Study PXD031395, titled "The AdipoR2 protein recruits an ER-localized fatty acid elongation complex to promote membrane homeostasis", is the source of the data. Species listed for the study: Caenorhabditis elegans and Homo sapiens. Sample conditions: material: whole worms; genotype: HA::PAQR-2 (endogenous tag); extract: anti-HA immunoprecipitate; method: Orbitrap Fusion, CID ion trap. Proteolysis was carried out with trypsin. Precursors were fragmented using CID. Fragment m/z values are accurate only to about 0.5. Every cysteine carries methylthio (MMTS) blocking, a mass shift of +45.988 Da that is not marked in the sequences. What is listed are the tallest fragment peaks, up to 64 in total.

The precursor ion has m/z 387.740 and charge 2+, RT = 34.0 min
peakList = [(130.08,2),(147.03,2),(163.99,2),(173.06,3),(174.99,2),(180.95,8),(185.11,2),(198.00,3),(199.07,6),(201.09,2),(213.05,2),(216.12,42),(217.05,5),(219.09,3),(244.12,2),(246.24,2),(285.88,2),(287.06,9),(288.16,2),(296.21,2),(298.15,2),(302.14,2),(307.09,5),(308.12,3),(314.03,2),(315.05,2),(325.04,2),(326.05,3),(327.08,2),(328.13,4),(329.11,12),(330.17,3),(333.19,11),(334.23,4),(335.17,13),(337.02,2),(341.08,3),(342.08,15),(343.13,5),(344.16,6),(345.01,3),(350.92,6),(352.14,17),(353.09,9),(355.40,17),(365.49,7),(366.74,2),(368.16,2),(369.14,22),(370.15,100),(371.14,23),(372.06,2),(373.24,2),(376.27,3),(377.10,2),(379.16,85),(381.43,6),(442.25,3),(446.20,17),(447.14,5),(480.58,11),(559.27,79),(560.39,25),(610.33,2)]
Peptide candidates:
- SQILSVK 90%
Formula: C34H63N9O11
Calculated mass: 773.4647 Da
Explained intensity: 47%
Bonds covered: 5 of 6
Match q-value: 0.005
What each peak is:
- 147.03: y1
- 198.00: b2-H2O
- 199.07: b2-NH3
- 216.12: b2
- 246.24: y2
- 329.11: b3
- 333.19: y3
- 335.17: y6-H2O++
- 379.16: prec-H2O++
- 442.25: b4
- 446.20: y4
- 447.14: y4 isotope
- 559.27: y5
- 560.39: y5 isotope